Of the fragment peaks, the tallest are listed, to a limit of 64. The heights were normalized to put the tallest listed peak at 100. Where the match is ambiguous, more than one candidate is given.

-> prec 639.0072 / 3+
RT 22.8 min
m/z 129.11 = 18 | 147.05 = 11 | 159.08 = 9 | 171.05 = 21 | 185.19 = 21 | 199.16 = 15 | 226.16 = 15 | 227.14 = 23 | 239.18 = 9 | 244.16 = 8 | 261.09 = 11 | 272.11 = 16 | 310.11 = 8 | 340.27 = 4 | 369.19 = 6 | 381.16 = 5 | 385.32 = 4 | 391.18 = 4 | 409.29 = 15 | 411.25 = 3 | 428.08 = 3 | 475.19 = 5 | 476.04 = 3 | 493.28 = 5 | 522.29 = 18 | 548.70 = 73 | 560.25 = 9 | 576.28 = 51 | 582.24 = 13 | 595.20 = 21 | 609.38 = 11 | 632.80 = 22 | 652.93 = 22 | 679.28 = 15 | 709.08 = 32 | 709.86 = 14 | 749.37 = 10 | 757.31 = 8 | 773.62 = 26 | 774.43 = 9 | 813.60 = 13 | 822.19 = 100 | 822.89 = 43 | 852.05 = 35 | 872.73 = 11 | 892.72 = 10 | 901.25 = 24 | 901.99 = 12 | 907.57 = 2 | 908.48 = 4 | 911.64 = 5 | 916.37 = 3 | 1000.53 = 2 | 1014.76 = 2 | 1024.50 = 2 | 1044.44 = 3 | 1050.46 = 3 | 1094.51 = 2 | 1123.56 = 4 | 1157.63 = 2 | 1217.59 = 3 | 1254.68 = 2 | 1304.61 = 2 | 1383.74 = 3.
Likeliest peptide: unknown

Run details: The digestion used trypsin. The peptide ions were fragmented by HCD; the mass spectrometer was Orbitrap Fusion. Fragment masses are of low resolution, good to about 0.5 m/z.